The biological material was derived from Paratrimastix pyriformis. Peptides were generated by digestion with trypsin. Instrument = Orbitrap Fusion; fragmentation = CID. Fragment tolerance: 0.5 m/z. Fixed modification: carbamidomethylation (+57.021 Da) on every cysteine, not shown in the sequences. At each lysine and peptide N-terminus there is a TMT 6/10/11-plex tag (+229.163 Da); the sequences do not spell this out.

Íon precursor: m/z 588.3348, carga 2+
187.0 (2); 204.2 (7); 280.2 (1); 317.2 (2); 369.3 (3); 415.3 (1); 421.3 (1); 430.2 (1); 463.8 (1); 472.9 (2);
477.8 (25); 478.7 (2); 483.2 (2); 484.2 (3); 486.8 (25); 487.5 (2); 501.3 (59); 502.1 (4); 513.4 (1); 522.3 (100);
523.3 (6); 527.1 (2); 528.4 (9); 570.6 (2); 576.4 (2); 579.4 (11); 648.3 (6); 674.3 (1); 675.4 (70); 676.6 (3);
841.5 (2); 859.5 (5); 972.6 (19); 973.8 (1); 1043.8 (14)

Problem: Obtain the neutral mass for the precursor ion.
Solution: Computed: 1174.655 Da. Method: (m/z − 1.00728) × 2.

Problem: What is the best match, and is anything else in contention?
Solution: GQLFPSLAN (confidence 99%)

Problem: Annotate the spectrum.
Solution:
mz,ion
204.2,y2
317.2,y3
501.3,y5
648.3,y6
415.3,b2
528.4,b3
675.4,b4
859.5,b6
972.6,b7
1043.8,b8
483.2,y5-H2O
484.2,y5-NH3
841.5,b6-H2O
579.4,prec-H2O++
502.1,y5 iso1

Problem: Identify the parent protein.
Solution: Malic enzyme (PAPYR_8487, A0ABQ8UD51), residues 430 to 438.

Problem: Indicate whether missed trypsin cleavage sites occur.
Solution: No.

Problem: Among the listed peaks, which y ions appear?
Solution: y2, y3, y5 and y6.